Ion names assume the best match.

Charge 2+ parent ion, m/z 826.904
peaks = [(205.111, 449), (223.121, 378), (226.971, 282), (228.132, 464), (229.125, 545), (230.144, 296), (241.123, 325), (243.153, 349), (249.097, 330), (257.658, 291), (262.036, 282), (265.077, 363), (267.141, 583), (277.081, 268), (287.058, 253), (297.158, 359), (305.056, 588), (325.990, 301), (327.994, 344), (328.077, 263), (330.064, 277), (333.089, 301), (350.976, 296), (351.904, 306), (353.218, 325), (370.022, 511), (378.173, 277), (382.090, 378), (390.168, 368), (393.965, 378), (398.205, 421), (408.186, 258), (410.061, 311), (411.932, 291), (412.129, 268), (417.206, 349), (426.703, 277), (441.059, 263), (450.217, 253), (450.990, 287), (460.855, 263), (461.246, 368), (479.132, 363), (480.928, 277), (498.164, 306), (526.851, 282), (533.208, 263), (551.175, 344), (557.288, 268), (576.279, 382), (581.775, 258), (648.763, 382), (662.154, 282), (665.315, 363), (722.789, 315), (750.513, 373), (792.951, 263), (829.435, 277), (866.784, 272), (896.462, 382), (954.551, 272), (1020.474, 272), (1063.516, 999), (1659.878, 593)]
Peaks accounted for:
450.22: y4
665.32: y6
1063.52: y10
228.13: b2
398.21: b4-H2O
Proposed peptides:
#1 NITSSSPSTITNESSK - 90%
PTMs: none; Molecular formula: C66H113N19O30; Bonds covered: 4 of 15; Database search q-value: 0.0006; Taxon: Saccharomyces cerevisiae; Neutral mass: 1651.793 Da; Order not fixed by the main ion series: N1-I2, T3-S6, P7-I10, T11-N12, E13-K16

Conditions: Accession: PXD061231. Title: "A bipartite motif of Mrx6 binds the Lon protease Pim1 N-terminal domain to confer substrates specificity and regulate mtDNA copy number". The analysed material came from Saccharomyces cerevisiae. The sample: material: mitochondria. Enzyme used for proteolysis: trypsin. For these measurements the instrument was impact II. Charge deconvolution was applied to those fragments whose charge was readable.